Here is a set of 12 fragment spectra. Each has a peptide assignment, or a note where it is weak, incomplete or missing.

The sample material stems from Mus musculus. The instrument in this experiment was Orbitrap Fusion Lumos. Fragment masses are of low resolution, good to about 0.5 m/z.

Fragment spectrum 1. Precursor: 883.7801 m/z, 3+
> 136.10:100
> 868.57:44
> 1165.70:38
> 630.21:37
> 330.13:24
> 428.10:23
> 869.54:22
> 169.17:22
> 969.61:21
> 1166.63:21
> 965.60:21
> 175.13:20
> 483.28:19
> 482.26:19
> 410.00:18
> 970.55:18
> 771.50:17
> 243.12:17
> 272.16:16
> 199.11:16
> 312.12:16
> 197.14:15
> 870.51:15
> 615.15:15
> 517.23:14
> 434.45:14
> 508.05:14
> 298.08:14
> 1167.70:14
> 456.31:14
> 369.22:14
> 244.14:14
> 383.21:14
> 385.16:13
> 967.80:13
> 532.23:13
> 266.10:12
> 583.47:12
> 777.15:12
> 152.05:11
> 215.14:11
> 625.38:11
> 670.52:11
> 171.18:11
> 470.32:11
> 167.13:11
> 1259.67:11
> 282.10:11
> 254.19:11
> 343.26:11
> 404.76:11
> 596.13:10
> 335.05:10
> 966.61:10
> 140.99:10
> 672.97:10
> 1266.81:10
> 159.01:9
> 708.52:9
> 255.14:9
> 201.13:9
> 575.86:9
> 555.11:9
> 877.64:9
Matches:
* ELILS[Phospho]SEPS[Phospho]PAVTPVTPTTLIAPR, 0.55
* ELILSS[Phospho]EPS[Phospho]PAVTPVTPTTLIAPR, 0.25
* ELILSSEPS[Phospho]PAVT[Phospho]PVTPTTLIAPR, 0.05
Source protein: Sorting nexin-2 (Snx2, Q9CWK8) | Residues: 89-112 | Measured neutral mass: 2648.318 Da
Fragment ions (first sequence): y_8 at 868.57; y_11 at 1165.70; y_8 isotope at 869.54; y_9 at 969.61; y_11 isotope at 1166.63; y_1 at 175.13; y_7 at 771.50; b_2 at 243.12; y_2 at 272.16; y_4 at 456.31; y_11^2+ at 583.47; a_2 at 215.14; b_6-H3PO4 at 625.38; y_6 at 670.52; y_2-H2O at 254.19; y_3 at 343.26; y_12 at 1266.81

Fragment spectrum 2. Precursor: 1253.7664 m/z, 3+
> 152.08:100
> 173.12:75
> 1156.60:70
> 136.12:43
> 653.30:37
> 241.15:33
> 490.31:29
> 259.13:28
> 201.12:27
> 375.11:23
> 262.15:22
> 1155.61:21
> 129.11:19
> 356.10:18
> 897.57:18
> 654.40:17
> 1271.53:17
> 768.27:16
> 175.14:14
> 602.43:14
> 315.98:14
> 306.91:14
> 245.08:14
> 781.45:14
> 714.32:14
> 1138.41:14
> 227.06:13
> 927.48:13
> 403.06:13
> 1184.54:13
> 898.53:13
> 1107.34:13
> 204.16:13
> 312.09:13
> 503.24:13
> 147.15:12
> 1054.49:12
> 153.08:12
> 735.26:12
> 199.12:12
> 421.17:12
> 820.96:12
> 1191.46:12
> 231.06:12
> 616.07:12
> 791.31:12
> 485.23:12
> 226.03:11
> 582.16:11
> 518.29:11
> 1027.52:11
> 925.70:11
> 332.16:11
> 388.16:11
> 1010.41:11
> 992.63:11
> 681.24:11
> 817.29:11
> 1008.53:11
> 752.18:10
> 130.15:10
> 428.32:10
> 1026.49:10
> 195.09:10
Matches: none found
Measured neutral mass: 3758.277 Da

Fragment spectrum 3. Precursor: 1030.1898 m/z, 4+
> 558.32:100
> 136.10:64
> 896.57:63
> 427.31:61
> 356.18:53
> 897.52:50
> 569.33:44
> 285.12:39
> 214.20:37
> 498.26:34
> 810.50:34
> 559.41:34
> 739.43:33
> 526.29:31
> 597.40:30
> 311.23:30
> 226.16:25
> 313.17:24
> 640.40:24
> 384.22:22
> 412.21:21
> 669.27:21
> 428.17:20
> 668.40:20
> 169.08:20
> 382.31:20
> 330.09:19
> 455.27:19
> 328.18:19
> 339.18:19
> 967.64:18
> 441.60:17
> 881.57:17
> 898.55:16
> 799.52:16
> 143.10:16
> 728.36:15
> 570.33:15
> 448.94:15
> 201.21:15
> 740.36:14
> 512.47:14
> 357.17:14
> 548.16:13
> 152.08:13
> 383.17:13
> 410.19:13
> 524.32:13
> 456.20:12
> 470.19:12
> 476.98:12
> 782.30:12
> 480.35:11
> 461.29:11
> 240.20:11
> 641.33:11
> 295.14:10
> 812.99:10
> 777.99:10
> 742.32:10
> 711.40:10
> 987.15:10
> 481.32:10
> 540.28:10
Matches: unassigned
Measured neutral mass: 4116.730 Da

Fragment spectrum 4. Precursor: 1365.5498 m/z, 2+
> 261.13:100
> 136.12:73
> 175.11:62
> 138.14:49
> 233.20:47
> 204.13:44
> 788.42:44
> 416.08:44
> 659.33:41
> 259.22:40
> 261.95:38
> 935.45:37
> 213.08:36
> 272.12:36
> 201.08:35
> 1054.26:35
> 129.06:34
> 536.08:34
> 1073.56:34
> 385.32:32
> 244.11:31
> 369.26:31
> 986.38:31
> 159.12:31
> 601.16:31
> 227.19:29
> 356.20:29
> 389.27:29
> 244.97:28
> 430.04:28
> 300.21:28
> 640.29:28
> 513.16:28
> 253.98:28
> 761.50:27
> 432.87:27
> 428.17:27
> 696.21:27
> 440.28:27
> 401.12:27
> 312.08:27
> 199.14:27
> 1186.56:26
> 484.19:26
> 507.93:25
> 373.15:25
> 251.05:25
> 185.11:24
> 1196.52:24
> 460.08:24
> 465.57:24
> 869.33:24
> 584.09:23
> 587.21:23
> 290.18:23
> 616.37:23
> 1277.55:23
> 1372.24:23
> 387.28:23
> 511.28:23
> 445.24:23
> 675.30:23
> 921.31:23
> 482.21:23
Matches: no peptide assigned
Measured neutral mass: 2729.085 Da

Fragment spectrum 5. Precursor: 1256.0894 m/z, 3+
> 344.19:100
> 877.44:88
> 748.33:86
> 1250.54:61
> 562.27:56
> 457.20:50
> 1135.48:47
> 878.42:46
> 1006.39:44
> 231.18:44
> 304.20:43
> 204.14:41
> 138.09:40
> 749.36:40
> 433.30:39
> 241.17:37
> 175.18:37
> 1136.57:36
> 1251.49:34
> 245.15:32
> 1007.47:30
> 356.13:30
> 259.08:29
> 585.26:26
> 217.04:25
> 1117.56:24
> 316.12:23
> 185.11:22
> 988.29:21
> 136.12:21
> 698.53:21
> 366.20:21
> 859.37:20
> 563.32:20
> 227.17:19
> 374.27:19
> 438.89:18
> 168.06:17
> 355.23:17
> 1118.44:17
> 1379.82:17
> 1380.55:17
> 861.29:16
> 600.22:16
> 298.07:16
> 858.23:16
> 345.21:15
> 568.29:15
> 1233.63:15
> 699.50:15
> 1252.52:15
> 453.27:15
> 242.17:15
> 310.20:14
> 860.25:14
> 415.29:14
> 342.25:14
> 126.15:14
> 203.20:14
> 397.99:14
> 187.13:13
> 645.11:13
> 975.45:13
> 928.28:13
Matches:
* DDLLQLYS[Phospho]DS[Phospho]DDDDDEEDEEDEEEGEEEER, 0.80
* DDLLQLY[Phospho]S[Phospho]DSDDDDDEEDEEDEEEGEEEER, 0.10
Source protein: Huntingtin-associated protein 1 (Hap1, O35668) | Residues: 206-235 | Measured neutral mass: 3765.246 Da
Fragment ions (first sequence): b_3 at 344.19; y_7 at 877.44; y_6 at 748.33; y_10 at 1250.54; y_4 at 562.27; b_4 at 457.20; y_9 at 1135.48; y_7 isotope at 878.42; y_8 at 1006.39; b_2 at 231.18; y_2 at 304.20; y_6 isotope at 749.36; y_3 at 433.30; y_1 at 175.18; y_9 isotope at 1136.57; y_10 isotope at 1251.49; y_8 isotope at 1007.47; b_5 at 585.26; y_9-H2O at 1117.56; a_3 at 316.12; Y immonium at 136.12; b_6 at 698.53; y_7-H2O at 859.37; y_4 isotope at 563.32; b_5-NH3 or y_9^2+ at 568.29; y_7-H2O isotope at 860.25; y_3-H2O at 415.29; a_2 at 203.20

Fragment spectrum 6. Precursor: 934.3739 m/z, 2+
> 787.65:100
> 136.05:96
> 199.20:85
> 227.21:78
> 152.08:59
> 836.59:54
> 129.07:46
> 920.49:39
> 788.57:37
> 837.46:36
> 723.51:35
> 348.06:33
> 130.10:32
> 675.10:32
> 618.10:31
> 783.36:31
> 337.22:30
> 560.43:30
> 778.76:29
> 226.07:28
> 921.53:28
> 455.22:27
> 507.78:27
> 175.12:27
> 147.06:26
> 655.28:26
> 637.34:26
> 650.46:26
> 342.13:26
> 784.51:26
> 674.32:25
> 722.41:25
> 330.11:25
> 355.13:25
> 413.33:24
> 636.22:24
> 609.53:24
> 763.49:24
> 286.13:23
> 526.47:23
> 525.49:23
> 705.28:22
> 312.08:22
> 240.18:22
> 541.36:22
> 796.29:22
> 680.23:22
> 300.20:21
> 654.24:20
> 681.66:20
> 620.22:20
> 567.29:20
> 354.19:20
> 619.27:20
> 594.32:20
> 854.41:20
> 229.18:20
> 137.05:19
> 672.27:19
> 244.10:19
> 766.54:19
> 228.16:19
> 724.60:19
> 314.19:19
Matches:
* ILLDAQHES[Phospho]GRS[Phospho]SS[Phospho]K, 0.40
* ILLDAQHES[Phospho]GRSS[Phospho]S[Phospho]K, 0.25
* ILLDAQHESGRS[Phospho]S[Phospho]S[Phospho]K, 0.20
* ILLDAQHES[Phospho]GRS[Phospho]S[Phospho]SK, 0.10
Source protein: BCL2/adenovirus E1B 19 kDa protein-interacting protein 3 (Bnip3, O55003) | Residues: 40-54 | Measured neutral mass: 1866.733 Da
Fragment ions (first sequence): a_2 at 199.20; b_2 at 227.21; y_1-H2O at 129.07; b_8 at 920.49; b_8 isotope at 921.53; b_4 at 455.22; y_1 at 147.06; b_6-NH3 at 637.34; b_6-H2O at 636.22; b_5 at 526.47; b_6 at 654.24; y_2 at 314.19

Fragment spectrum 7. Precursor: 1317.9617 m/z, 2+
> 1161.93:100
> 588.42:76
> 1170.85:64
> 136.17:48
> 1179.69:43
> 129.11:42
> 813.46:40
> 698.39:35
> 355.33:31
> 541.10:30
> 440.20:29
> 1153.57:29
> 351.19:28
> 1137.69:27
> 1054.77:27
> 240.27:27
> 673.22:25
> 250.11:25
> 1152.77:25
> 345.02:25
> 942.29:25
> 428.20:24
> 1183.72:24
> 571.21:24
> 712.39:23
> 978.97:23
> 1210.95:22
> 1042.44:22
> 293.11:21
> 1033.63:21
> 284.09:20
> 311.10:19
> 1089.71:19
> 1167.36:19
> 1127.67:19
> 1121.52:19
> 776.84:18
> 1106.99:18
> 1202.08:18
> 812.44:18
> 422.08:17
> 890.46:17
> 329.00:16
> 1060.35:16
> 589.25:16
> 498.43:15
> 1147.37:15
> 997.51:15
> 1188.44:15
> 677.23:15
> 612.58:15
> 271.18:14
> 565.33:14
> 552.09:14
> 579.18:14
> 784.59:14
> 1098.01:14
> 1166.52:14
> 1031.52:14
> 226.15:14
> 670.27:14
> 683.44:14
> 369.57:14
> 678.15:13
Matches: unassigned
Measured neutral mass: 2633.909 Da

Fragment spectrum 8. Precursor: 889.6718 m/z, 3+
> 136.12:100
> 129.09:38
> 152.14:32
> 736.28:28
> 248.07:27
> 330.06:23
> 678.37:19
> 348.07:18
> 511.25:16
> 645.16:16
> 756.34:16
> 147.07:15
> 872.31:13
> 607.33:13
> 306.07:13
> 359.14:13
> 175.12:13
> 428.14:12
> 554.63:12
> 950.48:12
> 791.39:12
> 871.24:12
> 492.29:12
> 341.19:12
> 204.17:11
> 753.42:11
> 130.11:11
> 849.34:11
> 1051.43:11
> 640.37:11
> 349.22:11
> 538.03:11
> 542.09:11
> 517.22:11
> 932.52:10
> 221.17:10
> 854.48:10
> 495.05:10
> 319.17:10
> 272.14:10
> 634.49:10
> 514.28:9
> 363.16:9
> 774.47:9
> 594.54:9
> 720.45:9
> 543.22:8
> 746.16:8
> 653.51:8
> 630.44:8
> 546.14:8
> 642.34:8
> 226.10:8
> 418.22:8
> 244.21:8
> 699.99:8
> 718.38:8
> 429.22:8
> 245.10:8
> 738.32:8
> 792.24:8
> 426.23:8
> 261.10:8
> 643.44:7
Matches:
* KNDGVKES[Phospho]S[Phospho]ES[Phospho]TNTTIEDEDTK, 0.20
* KNDGVKES[Phospho]SES[Phospho]T[Phospho]NTTIEDEDTK, 0.15
* KNDGVKESS[Phospho]ES[Phospho]T[Phospho]NTTIEDEDTK, 0.15
* KNDGVKES[Phospho]S[Phospho]EST[Phospho]NTTIEDEDTK, 0.15
Measured neutral mass: 2665.994 Da
Fragment ions (first sequence): y_1-H2O at 129.09; y_6 at 736.28; y_2 at 248.07; y_1 at 147.07; y_5 at 607.33; y_8 at 950.48; y_4 at 492.29; b_3-NH3 at 341.19; b_7-H2O at 753.42; y_7 at 849.34; y_9 at 1051.43; y_8-H2O at 932.52; b_5 at 514.28; y_3 at 363.16; b_6 at 642.34; b_2-NH3 at 226.10; y_6-H2O at 718.38; y_19-H3PO4^3+ at 738.32

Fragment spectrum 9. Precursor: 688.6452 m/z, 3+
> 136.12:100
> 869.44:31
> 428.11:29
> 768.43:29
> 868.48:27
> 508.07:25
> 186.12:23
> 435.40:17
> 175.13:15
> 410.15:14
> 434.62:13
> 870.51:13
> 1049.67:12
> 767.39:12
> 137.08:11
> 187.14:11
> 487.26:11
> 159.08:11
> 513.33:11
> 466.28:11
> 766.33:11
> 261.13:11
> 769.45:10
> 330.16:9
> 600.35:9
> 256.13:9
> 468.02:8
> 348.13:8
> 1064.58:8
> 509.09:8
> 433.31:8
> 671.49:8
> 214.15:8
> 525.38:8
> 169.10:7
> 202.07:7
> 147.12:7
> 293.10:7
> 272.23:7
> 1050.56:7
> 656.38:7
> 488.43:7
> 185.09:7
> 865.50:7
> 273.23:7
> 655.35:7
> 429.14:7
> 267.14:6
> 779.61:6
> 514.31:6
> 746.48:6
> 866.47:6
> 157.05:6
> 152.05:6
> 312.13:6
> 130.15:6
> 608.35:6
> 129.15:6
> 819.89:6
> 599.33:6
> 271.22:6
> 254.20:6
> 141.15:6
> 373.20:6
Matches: unidentified
Measured neutral mass: 2062.914 Da

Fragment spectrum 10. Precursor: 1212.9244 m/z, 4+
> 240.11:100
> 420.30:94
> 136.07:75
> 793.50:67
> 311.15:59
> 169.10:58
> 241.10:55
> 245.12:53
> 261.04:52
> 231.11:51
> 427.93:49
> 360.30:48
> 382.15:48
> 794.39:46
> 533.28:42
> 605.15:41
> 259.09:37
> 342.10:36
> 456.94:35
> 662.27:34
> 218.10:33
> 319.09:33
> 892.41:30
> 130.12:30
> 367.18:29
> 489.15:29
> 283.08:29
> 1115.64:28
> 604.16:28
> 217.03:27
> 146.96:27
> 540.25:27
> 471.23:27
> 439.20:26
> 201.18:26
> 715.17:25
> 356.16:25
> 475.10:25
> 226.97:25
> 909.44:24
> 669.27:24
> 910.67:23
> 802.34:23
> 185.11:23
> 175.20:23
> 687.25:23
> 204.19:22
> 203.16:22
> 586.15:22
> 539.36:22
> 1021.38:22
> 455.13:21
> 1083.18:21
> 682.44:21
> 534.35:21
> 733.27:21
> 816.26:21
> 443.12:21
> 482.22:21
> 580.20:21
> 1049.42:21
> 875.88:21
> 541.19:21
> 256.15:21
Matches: unknown
Measured neutral mass: 4847.668 Da

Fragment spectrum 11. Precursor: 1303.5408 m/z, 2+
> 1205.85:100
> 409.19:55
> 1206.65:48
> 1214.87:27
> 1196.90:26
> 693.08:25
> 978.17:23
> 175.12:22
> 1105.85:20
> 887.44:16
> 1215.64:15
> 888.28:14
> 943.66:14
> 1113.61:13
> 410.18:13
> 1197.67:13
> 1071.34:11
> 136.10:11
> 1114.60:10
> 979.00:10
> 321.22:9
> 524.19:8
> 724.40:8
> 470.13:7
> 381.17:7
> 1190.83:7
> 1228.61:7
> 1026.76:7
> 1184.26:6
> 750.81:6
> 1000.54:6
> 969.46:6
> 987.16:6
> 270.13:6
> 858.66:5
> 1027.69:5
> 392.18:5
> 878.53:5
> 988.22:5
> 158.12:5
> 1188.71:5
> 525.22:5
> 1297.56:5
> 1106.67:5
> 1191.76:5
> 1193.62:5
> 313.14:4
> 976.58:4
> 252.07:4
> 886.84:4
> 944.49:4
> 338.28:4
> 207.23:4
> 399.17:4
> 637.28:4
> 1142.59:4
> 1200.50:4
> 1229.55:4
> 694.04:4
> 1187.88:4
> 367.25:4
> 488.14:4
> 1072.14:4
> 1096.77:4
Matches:
* AES[Phospho]ADS[Phospho]LGSEDRDLLYSIDAYR, 0.95
Matched intensity: 39% | Source protein: Anillin (Anln, Q8K298) | Residues: 651-672 | Measured neutral mass: 2605.067 Da
Fragment ions: y_3 at 409.19; y_11^2+ or a_6 at 693.08; b_9 or y_17-H3PO4^2+ at 978.17; y_1 at 175.12; y_7 at 887.44; y_16^2+ at 943.66; y_9 at 1113.61; y_3 isotope at 410.18; y_19-H3PO4^2+ at 1071.34; Y immonium at 136.10; y_9 isotope at 1114.60; y_2-NH3 at 321.22; y_4 at 524.19; y_6 at 724.40; y_10 at 1228.61; y_8 at 1000.54; b_3-H3PO4 at 270.13; y_3-NH3 at 392.18; y_1-NH3 at 158.12; y_2 at 338.28; y_5 at 637.28; y_10 isotope at 1229.55

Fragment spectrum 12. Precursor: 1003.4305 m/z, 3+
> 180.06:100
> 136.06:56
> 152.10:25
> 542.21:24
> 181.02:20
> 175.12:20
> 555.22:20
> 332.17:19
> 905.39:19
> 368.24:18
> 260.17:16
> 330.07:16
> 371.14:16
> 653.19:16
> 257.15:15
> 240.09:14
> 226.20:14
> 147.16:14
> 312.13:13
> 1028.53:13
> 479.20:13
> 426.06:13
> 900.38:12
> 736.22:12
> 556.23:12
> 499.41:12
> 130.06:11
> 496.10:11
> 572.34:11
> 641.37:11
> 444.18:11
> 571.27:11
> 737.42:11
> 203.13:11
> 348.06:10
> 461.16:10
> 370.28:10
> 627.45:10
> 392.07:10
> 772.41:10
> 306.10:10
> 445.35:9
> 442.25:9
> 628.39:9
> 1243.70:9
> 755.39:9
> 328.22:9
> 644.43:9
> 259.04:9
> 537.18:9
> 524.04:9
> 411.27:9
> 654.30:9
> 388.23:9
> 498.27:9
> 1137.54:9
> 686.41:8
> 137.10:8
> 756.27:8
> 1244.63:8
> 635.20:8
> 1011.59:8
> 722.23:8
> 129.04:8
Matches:
* MAEESSSSSSSSS[Phospho]PTAATSQQQQQQQLK, 0.25
* MAEESSSSSSSSSPTAAT[Phospho]SQQQQQQQLK, 0.25
* MAEESSSSSSSSSPT[Phospho]AATSQQQQQQQLK, 0.10
* MAEESSSSSSSS[Phospho]SPTAATSQQQQQQQLK, 0.05
Measured neutral mass: 3007.270 Da
Fragment ions (first sequence): a_2 at 175.12; b_3 at 332.17; y_2 at 260.17; y_1 at 147.16; y_8 at 1028.53; y_7 at 900.38; y_1-NH3 at 130.06; b_2 at 203.13; b_4 at 461.16; y_3-H2O at 370.28; y_6 at 772.41; y_10 at 1243.70; y_6-NH3 at 755.39; y_5 at 644.43; y_3 at 388.23; y_4-H2O at 498.27; y_10 isotope at 1244.63; b_6 at 635.20; y_8-NH3 at 1011.59; b_7 at 722.23; y_1-H2O at 129.04